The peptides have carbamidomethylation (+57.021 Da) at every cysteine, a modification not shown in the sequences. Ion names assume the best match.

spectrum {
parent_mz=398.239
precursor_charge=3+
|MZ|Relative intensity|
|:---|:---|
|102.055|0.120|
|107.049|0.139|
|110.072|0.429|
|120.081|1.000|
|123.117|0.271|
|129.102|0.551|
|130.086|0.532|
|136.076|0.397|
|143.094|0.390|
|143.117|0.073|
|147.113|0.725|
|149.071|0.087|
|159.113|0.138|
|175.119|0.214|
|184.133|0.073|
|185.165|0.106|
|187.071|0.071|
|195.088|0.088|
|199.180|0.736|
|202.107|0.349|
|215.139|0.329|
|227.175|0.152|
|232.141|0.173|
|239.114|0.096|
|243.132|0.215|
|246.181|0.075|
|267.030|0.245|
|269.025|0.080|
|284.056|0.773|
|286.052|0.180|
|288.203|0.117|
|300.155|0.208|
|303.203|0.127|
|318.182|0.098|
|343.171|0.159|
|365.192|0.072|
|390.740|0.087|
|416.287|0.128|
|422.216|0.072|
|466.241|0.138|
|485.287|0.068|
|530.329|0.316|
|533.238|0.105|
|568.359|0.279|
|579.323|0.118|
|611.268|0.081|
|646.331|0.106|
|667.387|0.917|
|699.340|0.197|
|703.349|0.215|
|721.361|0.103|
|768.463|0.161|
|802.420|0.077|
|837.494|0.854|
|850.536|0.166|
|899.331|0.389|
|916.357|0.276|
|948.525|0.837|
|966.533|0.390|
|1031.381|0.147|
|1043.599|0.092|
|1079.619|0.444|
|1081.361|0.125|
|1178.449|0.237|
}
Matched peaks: y1+ 147.113; y2+ 246.181; y3+ 303.203; y4+ 416.287; y5+ 530.329; y6+ 667.387; y7++ 390.740; y8+ 837.494; y9+ 966.533; y10+ 1079.619; b2+ 227.175; y1-H2O+ 129.102; y1-NH3+ 130.086; y9-H2O+ 948.525; a2+ 199.180; int EG 187.071; int LE-CO 215.139; int LE 243.132; int LEG 300.155; int LHN 365.192; int GLHN 422.216; Imm-E 102.055; Imm-H 110.072
Best match: ILEGLHNLGVK
Conf.: 0.99
Share of listed intensity explained: 50%; Bonds covered: 10 of 10; Protein: UDP-glucose ceramide glucosyltransferase-like 1 (uggt2, E7F6G9); Residues: 395-405; Organism: Danio rerio; Order not shown by the fragments: none

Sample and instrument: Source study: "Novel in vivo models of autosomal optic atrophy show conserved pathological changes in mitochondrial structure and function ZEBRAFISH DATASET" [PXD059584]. Source species: Danio rerio. The proteins were cleaved with trypsin. Data acquired on Q Exactive. Fragments with a clear isotope pattern were recalculated as singly charged ions.